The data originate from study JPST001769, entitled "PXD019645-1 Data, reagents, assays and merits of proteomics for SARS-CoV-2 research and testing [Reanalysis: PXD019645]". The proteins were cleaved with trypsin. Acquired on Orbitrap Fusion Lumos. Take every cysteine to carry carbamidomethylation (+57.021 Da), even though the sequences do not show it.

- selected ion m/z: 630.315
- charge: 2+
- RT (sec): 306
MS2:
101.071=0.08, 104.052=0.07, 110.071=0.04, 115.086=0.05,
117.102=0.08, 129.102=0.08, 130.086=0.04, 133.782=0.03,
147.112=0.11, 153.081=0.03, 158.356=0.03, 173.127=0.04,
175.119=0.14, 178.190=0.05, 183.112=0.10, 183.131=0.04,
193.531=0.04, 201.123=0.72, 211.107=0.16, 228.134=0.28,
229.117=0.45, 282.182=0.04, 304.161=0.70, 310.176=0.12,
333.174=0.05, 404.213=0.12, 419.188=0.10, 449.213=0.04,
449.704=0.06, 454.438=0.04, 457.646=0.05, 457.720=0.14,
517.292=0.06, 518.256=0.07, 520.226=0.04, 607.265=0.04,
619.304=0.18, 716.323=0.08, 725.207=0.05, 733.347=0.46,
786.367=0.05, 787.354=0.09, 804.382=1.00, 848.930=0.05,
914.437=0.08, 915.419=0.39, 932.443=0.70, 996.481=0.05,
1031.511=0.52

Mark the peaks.
101.071 [imm. Q], 175.119 [y1], 201.123 [a2], 211.107 [b2-H2O], 228.134 [int. VQ], 229.117 [b2], 304.161 [y2], 310.176 [b3-H2O], 419.188 [y3], 457.720 [y8-H2O^2], 518.256 [y4], 619.304 [y5], 716.323 [y6-NH3], 733.347 [y6], 786.367 [y7-H2O], 787.354 [y7-NH3], 804.382 [y7], 914.437 [y8-H2O], 915.419 [y8-NH3], 932.443 [y8], 1031.511 [y9]

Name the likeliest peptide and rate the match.
EVVQANTVDER
Assignment confidence: confident

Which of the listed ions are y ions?
y1, y2, y3, y4, y5, y6, y7, y8 and y9.

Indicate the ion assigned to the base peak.
Peak at m/z 804.382, assigned y7: the last 7 residues (ANTVDER), charge 1+.